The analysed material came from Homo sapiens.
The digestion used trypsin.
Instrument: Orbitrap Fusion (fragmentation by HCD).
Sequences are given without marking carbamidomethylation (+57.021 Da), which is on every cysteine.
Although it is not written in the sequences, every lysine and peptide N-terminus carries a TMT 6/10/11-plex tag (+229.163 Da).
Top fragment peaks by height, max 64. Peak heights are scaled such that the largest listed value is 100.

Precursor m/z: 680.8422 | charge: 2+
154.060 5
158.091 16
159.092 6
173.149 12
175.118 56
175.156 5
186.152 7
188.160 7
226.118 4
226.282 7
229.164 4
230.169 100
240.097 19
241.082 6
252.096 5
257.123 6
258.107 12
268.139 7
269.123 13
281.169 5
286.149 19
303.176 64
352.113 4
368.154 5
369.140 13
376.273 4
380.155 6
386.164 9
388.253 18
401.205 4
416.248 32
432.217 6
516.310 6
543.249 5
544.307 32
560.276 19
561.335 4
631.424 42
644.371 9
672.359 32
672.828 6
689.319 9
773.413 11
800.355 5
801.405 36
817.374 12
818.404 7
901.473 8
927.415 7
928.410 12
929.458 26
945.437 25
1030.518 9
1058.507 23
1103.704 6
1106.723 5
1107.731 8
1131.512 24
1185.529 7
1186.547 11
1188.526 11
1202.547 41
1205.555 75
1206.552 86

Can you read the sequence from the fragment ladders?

The precursor, m/z 680.8422 with charge state 2+, has neutral mass 1359.670 Da.

Stepping through the y ions from the C-terminus, beginning from water plus a proton (19.018):
y1 175.118: +156.100 = R
y2 303.176: +128.058 = Q
y3 432.217: +129.041 = E
y4 560.276: +128.059 = Q
y5 689.319: +129.043 = E
y6 817.374: +128.055 = Q
y7 945.437: +128.063 = Q
What remains between the final y ion and the whole peptide (MH+)? 415.24 = W with the terminal +229.16

Take a proton (1.007) as the start and read the b series from the N-terminus:
b1 416.248: +415.241 = W with the terminal +229.16
b2 544.307: +128.059 = Q
b3 672.359: +128.052 = Q
b4 801.405: +129.046 = E
b5 929.458: +128.053 = Q
b6 1058.507: +129.049 = E
Gap between the last b ion and the whole peptide (MH+, less water): 284.16 = a gap (could be Q + R, in either order)

Calculated mass 1359.673 Da; matched peptide WQQEQEQR.

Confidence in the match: firm, 99%
Peak identities:
175.12 → y1
303.18 → y2
432.22 → y3
560.28 → y4
689.32 → y5
817.37 → y6
945.44 → y7
416.25 → b1
544.31 → b2
672.36 → b3
801.41 → b4
929.46 → b5
1058.51 → b6
158.09 → y1-NH3
286.15 → y2-NH3
543.25 → y4-NH3
800.36 → y6-NH3
927.42 → y7-H2O
928.41 → y7-NH3
388.25 → a1
516.31 → a2
644.37 → a3
773.41 → a4
901.47 → a5
240.10 → internal-QE-H2O
257.12 → internal-QQ
258.11 → internal-QE
368.15 → internal-QQE-H2O
386.16 → internal-QQE
159.09 → W immonium
230.17 → cleaved tag